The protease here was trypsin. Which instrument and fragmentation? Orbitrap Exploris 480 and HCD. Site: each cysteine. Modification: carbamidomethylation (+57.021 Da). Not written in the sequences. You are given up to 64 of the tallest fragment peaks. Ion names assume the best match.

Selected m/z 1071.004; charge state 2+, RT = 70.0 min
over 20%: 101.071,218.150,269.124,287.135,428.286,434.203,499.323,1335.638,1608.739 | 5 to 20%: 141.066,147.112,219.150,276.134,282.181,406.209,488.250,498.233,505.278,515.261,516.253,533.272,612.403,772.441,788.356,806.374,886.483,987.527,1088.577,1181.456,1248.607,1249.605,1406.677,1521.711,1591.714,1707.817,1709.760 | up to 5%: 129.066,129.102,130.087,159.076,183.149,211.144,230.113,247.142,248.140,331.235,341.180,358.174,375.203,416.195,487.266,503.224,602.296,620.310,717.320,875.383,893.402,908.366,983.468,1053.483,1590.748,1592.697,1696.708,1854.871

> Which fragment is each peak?
147.11 is y1, 218.15 is y2, 331.24 is y3, 428.29 is y4, 499.32 is y5, 612.40 is y6, 772.44 is y7, 886.48 is y8, 987.53 is y9, 1088.58 is y10, 1248.61 is y11, 1335.64 is y12, 1406.68 is y13, 1521.71 is y14, 1608.74 is y15, 1707.82 is y16, 1854.87 is y17, 159.08 is b2, 287.14 is b3, 434.20 is b4, 533.27 is b5, 620.31 is b6, 806.37 is b8, 893.40 is b9, 129.10 is y1-18, 130.09 is y1-17, 1591.71 is y15-17, 983.47 is y18-17^2, 141.07 is b2-18, 269.12 is b3-18, 416.20 is b4-18, 515.26 is b5-18, 516.25 is b5-17, 602.30 is b6-18, 717.32 is b7-18, 788.36 is b8-18, 875.38 is b9-18, 1696.71 is b16-17, 406.21 is a4, 505.28 is a5, 183.15 is internal-PI-28, 211.14 is internal-PI, 219.15 is internal-FV-28, 230.11 is internal-TQ, 247.14 is internal-FV, 248.14 is internal-QF-28, 276.13 is internal-QF, 282.18 is internal-LAP, 375.20 is internal-QFV, 101.07 is imm(Q), 1249.61 is y11 13C

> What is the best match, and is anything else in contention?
{"GTQFVSN(deam)ASCTTNCLAPIAK": "99%"}